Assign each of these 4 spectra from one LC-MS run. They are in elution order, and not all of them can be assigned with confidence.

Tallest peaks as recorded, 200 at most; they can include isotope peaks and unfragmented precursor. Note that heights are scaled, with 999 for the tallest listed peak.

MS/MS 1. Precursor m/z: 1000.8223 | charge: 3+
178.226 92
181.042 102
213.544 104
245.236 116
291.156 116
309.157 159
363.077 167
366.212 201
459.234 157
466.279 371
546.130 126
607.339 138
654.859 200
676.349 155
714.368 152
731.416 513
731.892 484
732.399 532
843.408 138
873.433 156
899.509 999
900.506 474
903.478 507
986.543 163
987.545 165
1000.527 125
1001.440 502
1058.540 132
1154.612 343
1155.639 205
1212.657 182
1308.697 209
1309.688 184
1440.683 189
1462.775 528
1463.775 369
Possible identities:
* GGHNKIS(+79.97)PSGPGGSGPAPGPGPASPAPPAPPPR: 65%
* GGHNKISPS(+79.97)GPGGSGPAPGPGPASPAPPAPPPR: 10%
* GGHNKISPSGPGGS(+79.97)GPAPGPGPASPAPPAPPPR: 10%
The peaks do not settle the modification site.
Measured neutral mass: 2999.445 Da
Identified fragments under the best match: {"309.157": "int(PGPG)", "366.212": "y7(2+)", "459.234": "b10-H3PO4(2+)", "466.279": "y4", "607.339": "b6", "654.859": "y14(2+)", "676.349": "b7-H3PO4", "731.416": "y7", "731.892": "y16(2+)", "732.399": "y16(2+) 13C", "899.509": "y9", "900.506": "y9 13C", "986.543": "y10", "987.545": "y10 13C", "1154.612": "y12", "1308.697": "y14", "1440.683": "b17-H3PO4", "1462.775": "y16", "1463.775": "y16 13C"}

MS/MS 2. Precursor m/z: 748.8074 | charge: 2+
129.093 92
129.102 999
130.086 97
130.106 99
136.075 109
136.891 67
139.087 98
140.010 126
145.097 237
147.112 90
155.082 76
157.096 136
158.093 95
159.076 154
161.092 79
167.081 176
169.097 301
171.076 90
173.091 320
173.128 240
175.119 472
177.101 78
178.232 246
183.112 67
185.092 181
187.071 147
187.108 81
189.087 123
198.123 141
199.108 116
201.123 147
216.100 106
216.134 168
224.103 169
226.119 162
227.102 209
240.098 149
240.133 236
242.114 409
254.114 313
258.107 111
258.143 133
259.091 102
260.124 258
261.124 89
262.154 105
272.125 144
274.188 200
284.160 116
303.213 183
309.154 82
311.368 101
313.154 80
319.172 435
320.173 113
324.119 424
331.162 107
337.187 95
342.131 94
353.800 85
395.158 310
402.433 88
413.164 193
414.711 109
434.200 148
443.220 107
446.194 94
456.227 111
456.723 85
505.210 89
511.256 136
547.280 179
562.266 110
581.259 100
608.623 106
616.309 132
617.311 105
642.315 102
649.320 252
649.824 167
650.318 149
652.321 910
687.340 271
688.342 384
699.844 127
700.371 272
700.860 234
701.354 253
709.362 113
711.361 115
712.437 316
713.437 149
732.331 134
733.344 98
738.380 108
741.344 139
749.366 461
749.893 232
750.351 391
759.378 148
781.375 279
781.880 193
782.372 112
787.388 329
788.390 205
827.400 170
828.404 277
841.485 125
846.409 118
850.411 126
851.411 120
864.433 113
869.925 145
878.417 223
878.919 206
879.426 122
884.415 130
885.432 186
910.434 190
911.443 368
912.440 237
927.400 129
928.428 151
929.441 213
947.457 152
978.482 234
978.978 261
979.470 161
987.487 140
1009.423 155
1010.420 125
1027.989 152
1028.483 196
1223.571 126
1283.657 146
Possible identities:
* TASLT(+79.97)SAAS(+79.97)IDGSR: 50%
* TASLTS(+79.97)AAS(+79.97)IDGSR: 45%
The peaks do not settle the modification site.
Measured neutral mass: 1495.600 Da
Identified fragments under the best match: {"145.097": "a2", "155.082": "b2-H2O", "158.093": "y1-NH3", "173.091": "b2", "175.119": "y1", "242.114": "b3-H2O", "260.124": "b3", "261.124": "b3 13C", "262.154": "y2", "319.172": "y3", "320.173": "y3 13C", "434.200": "y4", "547.280": "y5", "616.309": "y6-H3PO4", "617.311": "y6-H3PO4 13C", "687.340": "y7-H3PO4"}

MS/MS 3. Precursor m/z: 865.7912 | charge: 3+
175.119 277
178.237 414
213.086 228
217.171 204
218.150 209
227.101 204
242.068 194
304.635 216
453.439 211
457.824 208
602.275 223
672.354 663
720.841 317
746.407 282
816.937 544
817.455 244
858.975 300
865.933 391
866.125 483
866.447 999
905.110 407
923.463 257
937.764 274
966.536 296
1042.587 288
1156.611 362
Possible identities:
* AKTS(+79.97)PVKSNAPAAHLEIKPDELAK: 70%
* AKTSPVKS(+79.97)NAPAAHLEIKPDELAK: 10%
* AKT(+79.97)SPVKSNAPAAHLEIKPDELAK: 5%
The peaks do not settle the modification site.
Measured neutral mass: 2594.352 Da
Identified fragments under the best match: {"218.150": "y2", "672.354": "y6", "720.841": "b14(2+)", "858.975": "y16(2+)", "966.536": "y18(2+)", "1042.587": "y9"}

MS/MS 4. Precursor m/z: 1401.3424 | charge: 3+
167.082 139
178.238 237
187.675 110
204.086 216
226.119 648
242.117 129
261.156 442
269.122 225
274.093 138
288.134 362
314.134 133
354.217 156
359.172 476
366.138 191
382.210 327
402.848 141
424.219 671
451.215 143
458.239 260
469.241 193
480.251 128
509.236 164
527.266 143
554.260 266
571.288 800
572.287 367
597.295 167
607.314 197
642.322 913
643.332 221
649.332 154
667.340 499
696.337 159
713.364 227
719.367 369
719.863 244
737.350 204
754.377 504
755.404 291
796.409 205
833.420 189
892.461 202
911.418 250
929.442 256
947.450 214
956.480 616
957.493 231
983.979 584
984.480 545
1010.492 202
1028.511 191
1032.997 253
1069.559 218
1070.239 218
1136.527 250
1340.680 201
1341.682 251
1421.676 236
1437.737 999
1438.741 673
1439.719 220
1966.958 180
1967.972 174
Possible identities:
* TWAVSSVDTVLSPTSPGNLPQPESFS(+79.97)PPSSISNIAFYNK: 45%
* TWAVSSVDTVLSPTSPGNLPQPES(+79.97)FSPPSSISNIAFYNK: 35%
* TWAVSSVDTVLS(+79.97)PTSPGNLPQPESFSPPSSISNIAFYNK: 5%
The peaks do not settle the modification site.
Measured neutral mass: 4201.005 Da
Identified fragments under the best match: {"226.119": "int(PQ)", "261.156": "y2", "269.122": "int(PGN)", "288.134": "b2", "314.134": "int(PES)", "359.172": "b3", "382.210": "int(PGNL)", "424.219": "y3", "458.239": "b4", "527.266": "b5-H2O", "554.260": "y4-NH3", "571.288": "y4", "572.287": "y4 13C", "642.322": "y5", "713.364": "b7-H2O", "719.367": "y13(2+)", "719.863": "y13(2+) 13C", "755.404": "y6", "911.418": "y16-NH3(2+)", "929.442": "b9-H2O", "947.450": "b9", "956.480": "y8", "983.979": "y18-H3PO4(2+)", "984.480": "y18-H3PO4(2+) 13C", "1028.511": "b10-H2O", "1069.559": "y9", "1136.527": "y20-H2O(2+)", "1340.680": "y12", "1341.682": "y12 13C", "1437.737": "y13", "1438.741": "y13 13C", "1966.958": "y18-H3PO4", "1967.972": "y18-H3PO4 13C"}

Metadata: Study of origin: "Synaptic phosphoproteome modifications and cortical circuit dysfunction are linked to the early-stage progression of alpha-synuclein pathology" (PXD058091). The sample comes from Mus musculus. The sample: strain: C57; material: sensorimotor cortex homogenate; treatment: alpha-synuclein preformed fibrils; time: 3 months post-injection; extract: phosphopeptide enrichment (PolyMAC). Digestion protease: trypsin. Note that the data were acquired on Orbitrap Fusion Lumos with HCD fragmentation.